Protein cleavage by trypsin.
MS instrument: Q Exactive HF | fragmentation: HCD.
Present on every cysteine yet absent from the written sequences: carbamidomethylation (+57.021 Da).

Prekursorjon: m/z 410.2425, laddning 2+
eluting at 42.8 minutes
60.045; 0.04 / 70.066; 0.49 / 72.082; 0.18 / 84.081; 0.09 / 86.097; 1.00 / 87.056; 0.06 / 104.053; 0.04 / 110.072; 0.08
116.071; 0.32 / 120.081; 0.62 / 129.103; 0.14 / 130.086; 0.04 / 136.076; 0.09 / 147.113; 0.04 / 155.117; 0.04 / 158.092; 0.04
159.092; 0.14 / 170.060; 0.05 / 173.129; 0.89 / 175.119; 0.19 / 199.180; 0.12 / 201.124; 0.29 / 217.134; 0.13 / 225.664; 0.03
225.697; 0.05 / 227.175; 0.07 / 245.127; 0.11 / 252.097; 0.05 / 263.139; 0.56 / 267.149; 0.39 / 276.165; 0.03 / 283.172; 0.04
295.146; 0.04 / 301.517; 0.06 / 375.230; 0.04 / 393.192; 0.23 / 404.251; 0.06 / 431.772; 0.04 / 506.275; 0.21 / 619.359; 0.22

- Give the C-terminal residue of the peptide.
  R (arginine).

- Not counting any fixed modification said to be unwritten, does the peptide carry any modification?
  No modifications to list.

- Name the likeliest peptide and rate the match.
  SLLLMSR [0.99]

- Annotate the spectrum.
  y1 +R: 175.119
y3 +MS: 393.192
y4 +L: 506.275
y5 +L: 619.359
b2 +SL: 201.124
y1-NH3: 158.092
y2-NH3: 245.127
a1: 60.045
a2: 173.129
int LL-CO: 199.180
int LL: 227.175
Imm-L/I: 86.097
Imm-M: 104.053

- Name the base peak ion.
  That peak, m/z 86.097, is Imm-L/I: the immonium ion of leucine or isoleucine.

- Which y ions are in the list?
  y1, y3, y4 and y5.